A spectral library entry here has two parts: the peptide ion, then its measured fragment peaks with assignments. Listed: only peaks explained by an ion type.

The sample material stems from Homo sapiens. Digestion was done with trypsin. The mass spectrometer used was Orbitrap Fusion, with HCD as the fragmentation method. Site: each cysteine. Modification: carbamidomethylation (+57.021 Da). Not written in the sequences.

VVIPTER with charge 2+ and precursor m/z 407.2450
158.09 Th, 1 <y1-NH3> / 171.15 Th, 51 <a2> / 175.12 Th, 20 <y1> / 199.14 Th, 33 <b2> / 231.10 Th, 2 <internal TE> / 251.63 Th, 11 <y4^2>
287.14 Th, 2 <y2-NH3> / 304.16 Th, 2 <y2> / 310.14 Th, 2 <internal PTE-H2O> / 328.15 Th, 1 <internal PTE> / 388.18 Th, 4 <y3-NH3> / 405.21 Th, 9 <y3>
484.25 Th, 7 <y4-H2O> / 485.24 Th, 15 <y4-NH3> / 502.26 Th, 100 <y4> / 598.33 Th, 3 <y5-NH3> / 615.35 Th, 50 <y5> / 714.41 Th, 11 <y6>
Assignment confidence: firm, 99%